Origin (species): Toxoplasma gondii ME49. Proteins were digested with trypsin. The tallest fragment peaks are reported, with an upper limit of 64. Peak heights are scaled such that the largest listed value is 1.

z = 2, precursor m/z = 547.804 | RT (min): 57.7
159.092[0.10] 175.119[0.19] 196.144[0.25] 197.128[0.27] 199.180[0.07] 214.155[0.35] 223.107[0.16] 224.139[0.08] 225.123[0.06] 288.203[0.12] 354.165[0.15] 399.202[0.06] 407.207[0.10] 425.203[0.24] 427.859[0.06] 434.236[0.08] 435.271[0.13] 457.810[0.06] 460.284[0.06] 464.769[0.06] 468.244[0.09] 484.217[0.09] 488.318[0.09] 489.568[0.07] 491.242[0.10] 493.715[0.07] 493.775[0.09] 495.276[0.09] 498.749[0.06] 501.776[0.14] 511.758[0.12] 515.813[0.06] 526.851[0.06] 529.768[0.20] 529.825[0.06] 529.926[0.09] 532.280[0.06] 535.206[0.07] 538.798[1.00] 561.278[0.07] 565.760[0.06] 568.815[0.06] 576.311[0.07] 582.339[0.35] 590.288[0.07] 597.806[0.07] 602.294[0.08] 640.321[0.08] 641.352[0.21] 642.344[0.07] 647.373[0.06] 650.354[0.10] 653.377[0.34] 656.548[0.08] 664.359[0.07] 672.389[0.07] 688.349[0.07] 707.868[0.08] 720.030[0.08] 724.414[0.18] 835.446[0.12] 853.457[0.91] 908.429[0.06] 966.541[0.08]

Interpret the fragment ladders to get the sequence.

Since the precursor at m/z 547.804 has charge 2+, its neutral mass is 1093.593 Da.

y series, read from the C-terminus, beginning at water plus a proton (19.018):
y1 175.119: +156.101 = R
y2 288.203: +113.084 = L/I
y3 435.271: +147.068 = F
y4 582.339: +147.068 = F
y5 653.377: +71.038 = A
y6 724.414: +71.037 = A
y7 853.457: +129.043 = E
y8 966.541: +113.084 = L/I
Intact peptide (MH+) less the final y ion: 128.06 = Q

The peptide that matches is QIEAAFFIR, with a calculated mass of 1093.592 Da. The masses do not tell L from I, so that choice is not read from the ladders.

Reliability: very high
Fragment matches: 175.119 = y1, 214.155 = a2, 224.139 = b2-18, 225.123 = b2-17, 288.203 = y2, 354.165 = b3-17, 425.203 = b4-17, 435.271 = y3, 538.798 = precursor-18^2, 582.339 = y4, 653.377 = y5, 724.414 = y6, 835.446 = y7-18, 853.457 = y7, 966.541 = y8